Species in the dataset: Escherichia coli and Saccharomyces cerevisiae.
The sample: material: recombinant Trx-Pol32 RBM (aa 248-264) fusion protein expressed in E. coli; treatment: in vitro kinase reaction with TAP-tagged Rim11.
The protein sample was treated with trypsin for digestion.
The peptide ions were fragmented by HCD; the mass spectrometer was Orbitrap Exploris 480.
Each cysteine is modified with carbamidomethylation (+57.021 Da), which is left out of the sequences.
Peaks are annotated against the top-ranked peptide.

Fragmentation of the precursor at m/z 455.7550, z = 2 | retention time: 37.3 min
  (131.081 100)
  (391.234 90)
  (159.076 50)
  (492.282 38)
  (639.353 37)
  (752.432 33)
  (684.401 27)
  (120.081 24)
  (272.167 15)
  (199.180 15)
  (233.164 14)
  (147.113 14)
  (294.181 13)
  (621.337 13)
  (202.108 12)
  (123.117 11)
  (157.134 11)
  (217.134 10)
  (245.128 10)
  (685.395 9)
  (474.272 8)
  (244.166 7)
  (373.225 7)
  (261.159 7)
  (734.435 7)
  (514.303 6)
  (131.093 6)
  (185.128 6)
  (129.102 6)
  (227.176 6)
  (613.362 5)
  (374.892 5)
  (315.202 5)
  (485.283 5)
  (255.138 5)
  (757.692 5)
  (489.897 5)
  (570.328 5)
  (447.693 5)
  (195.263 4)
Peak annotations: 147.113 is y1 +K; 294.181 is y2 +F; 391.234 is y3 +P; 492.282 is y4 +T; 639.353 is y5 +F; 752.432 is y6 +L; 159.076 is b2 +SA; 129.102 is y1-18; 373.225 is y3-18; 474.272 is y4-18; 621.337 is y5-18; 131.081 is a2; 244.166 is a3; 157.134 is AL-28 internal; 185.128 is AL internal; 217.134 is PF-28 internal; 233.164 is LF-28 internal; 245.128 is PF internal; 261.159 is LF internal; 120.081 is imm. F
Proposed sequence: SALFTPFK
Certainty: 0.99
Alternatives: none close
Molecular formula: C45H67N9O11; Theoretical neutral mass: 909.4960 Da; Intensity explained: 76%; Bond coverage: 6 of 7; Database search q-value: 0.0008; Protein: Replication restart protein PriA (priA, P17888); Residues: 305-312; Taxon: Escherichia coli; Residues the ladder does not order: S1-A2